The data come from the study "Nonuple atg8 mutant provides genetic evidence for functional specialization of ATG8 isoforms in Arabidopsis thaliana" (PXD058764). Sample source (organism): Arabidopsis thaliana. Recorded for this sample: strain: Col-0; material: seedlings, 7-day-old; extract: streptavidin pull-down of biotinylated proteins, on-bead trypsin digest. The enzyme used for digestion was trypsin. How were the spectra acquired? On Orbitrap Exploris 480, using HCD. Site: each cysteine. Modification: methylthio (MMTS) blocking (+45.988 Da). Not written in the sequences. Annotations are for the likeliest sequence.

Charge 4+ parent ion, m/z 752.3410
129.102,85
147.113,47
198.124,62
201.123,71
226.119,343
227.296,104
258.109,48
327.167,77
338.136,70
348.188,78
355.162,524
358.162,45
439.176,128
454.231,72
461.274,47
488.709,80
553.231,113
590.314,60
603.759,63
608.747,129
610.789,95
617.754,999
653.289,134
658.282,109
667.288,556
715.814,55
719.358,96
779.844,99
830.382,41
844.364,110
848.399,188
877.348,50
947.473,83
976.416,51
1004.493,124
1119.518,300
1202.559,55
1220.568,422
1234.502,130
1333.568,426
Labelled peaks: 147.113 y1 +K, 348.188 y3 +SN, 461.274 y4 +L, 590.314 y5 +E, 719.358 y6 +E, 848.399 y7 +E, 947.473 y8 +V, 1004.493 y9 +G, 1119.518 y10 +N(deam), 1220.568 y11 +T, 610.789 y11++, 877.348 b7, 439.176 b7++, 976.416 b8 +V, 488.709 b8++, 553.231 b9++ +E, 1234.502 b10 +E, 617.754 b10++, 1333.568 b11 +V, 667.288 b11++, 715.814 b12++ +P, 779.844 b13++ +Q, 844.364 b14++ +E, 129.102 y1-H2O, 830.382 y7-H2O, 1202.559 y11-H2O, 608.747 b10-H2O++, 658.282 b11-H2O++, 198.124 internal PQ-CO, 201.123 internal VT, 226.119 internal PQ, 258.109 internal QE, 355.162 internal PQE, 358.162 internal EVE, 454.231 internal EVPQ
Interpretation: HTEENHEVEEVPQEVTN(deam)GVEEELSNK, almost certain
Mods: deamidation on N17
Molecular formula: C124H192N34O53
Precursor mass error: -0.8 ppm
Explained intensity: 93%
Bonds covered: 18 of 25
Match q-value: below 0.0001
Measured neutral mass: 3005.335 Da
Stretches of unproven order: H1-E7, S24-N25